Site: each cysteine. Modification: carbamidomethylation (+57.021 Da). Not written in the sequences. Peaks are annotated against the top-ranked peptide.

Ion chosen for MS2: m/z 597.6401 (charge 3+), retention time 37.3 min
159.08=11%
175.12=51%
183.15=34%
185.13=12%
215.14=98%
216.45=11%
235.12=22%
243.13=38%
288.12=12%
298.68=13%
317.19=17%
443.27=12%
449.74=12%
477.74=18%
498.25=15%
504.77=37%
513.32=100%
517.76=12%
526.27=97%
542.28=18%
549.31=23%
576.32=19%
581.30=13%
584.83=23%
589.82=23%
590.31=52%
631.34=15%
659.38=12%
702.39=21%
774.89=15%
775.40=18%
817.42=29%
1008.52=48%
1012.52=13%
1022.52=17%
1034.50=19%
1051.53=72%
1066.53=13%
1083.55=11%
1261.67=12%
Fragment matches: 215.14 a2, 526.27 y9²⁺, 1051.53 y9, 175.12 y1, 243.13 b2, 817.42 y7, 235.12 int. PH, 702.39 y6, 1034.50 y9-NH3, 477.74 y8²⁺, 775.40 y14²⁺ 13C, 631.34 y11²⁺, 774.89 y14²⁺, 288.12 int. DAT, 1261.67 y11, 443.27 y3, 517.76 y9-NH3²⁺, 159.08 int. GT
Matches:
  IEDATPIPHDGTTPK[Carbamyl]R (favoured)
Precursor neutral mass: 1789.898 Da

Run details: Organism(s): Methanococcus maripaludis. The study asks which genes and proteins of the methanogenic archaeon Methanococcus maripaludis respond to selenium supply. Five replicate cultures grown with selenite (culture 0) were serially passaged eight times in selenium-free medium (cultures 1 to 8), and the proteome and transcriptome of selenium-adequate and selenium-depleted cells were compared. Selenium sources and putative transporter mutants were further tested with a reporter strain. Protease: trypsin. The spectra come from Q Exactive, and fragmentation was by HCD.